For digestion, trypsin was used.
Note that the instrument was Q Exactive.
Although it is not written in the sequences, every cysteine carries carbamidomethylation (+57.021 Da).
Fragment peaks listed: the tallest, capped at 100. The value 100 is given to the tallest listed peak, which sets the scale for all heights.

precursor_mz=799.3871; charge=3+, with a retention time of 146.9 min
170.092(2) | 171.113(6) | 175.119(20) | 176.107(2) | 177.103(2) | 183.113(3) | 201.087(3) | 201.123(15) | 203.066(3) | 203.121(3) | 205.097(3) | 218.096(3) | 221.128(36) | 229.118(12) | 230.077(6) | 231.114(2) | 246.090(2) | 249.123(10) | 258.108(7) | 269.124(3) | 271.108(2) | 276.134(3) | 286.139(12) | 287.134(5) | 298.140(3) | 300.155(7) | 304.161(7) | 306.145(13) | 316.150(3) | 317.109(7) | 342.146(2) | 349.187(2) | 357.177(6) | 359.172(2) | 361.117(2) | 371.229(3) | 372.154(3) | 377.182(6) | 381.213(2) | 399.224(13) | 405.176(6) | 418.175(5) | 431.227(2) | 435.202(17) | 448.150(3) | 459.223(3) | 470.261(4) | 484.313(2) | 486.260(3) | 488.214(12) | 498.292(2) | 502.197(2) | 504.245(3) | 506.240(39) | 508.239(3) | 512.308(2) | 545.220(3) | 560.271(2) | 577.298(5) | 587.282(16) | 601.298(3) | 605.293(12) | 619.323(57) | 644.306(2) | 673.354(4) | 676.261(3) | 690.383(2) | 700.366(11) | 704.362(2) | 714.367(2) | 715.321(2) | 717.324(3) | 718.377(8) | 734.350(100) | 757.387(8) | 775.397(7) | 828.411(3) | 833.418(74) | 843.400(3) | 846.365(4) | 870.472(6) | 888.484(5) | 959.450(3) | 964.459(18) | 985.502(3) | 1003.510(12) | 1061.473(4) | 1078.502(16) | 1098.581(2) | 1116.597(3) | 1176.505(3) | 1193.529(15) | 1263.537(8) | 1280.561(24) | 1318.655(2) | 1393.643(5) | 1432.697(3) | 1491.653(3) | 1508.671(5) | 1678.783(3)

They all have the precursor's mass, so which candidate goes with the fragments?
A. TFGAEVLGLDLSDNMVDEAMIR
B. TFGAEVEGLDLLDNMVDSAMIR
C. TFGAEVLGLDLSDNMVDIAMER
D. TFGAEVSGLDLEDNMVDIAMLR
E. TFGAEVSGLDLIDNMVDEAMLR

Option C, TFGAEVLGLDLSDNMVDIAMER. The matched b and y ions number 22 for A, 6 for B, 25 for C, 7 for D and 13 for E.

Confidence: 99%
Ion assignments:
734.350	y6
833.418	y7
619.323	y5
506.240	y4
221.128	a2
1280.561	y11
175.119	y1
964.459	y8
435.202	y3
1078.502	y9
587.282	b6-H2O
1193.529	y10
201.123	LS internal
306.145	b3
399.224	EVLG internal
1003.510	b10
229.118	EV internal
605.293	b6
286.139	GLD internal
488.214	b5-H2O
700.366	b7-H2O
249.123	b2
757.387	b8-H2O
718.377	b7
1263.537	y11-NH3
258.108	GAE internal
304.161	y2
300.155	AEV internal
317.109	SDN internal
775.397	b8
357.177	GAEV internal
230.077	DN internal
171.113	LG internal
870.472	b9-H2O
405.176	FGAE internal
377.182	b4
888.484	b9
418.175	y3-NH3
287.134	y2-NH3
577.298	a6
1508.671	y13
1393.643	y12
1061.473	y9-NH3
1176.505	y10-NH3
1116.597	b11
1432.697	b14
316.150	DLS internal
1678.783	y15
717.324	y6-NH3
203.066	SD internal
183.113	LS-H2O internal
218.096	NM-CO internal
276.134	FGA internal
1491.653	y13-NH3
448.150	SDNM internal
205.097	FG internal
985.502	b10-H2O
201.087	AE internal
298.140	DLS-H2O internal
1318.655	b13
359.172	b4-H2O
231.114	b2-H2O
361.117	DNM internal
690.383	a7
246.090	NM internal
349.187	a4
177.103	FG-CO internal
1098.581	b11-H2O